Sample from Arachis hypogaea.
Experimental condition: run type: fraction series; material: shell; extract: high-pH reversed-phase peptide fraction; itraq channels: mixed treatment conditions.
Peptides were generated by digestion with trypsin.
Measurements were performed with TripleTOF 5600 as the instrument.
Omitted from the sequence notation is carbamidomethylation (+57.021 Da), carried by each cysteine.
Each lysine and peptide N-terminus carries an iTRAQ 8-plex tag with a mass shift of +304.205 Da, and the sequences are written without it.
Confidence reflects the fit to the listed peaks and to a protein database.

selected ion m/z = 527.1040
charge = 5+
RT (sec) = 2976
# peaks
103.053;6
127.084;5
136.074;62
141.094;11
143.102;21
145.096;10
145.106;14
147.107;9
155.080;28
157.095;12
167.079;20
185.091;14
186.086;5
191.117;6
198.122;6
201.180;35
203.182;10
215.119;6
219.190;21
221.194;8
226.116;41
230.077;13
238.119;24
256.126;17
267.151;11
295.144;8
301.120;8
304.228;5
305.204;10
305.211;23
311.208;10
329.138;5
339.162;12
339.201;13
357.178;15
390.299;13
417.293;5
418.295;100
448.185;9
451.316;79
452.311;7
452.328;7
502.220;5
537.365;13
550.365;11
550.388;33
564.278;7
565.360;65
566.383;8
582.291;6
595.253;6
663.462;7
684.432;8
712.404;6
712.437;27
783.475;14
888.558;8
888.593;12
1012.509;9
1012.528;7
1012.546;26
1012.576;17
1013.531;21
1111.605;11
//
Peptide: IFFANDVYLPSATPGALVK
Probability correct: 99%
Modified residues: only the fixed ones; Error: -3.7 ppm; Cleavages seen: 10 of 18; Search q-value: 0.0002; Neutral mass: 2630.484 Da; Order not shown by the fragments: N5-D6, Y8-T13, P14-A16
Fragment annotation:
* 451.316 = y1
* 550.388 = y2
* 663.462 = y3
* 888.593 = y6
* 418.295 = b1
* 565.360 = b2
* 712.437 = b3
* 783.475 = b4
* 1012.546 = b6
* 1111.605 = b7
* 390.299 = a1
* 537.365 = a2
* 684.432 = a3
* 155.080 = int. PG
* 157.095 = int. PS-CO
* 185.091 = int. PS
* 186.086 = int. AN
* 226.116 = int. PGA
* 230.077 = int. ND
* 267.151 = int. FF-CO
* 295.144 = int. FF
* 339.201 = int. PGAL
* 357.178 = int. PSAT
* 448.185 = int. FAND
* 136.074 = imm Y
* 305.211 = tag ion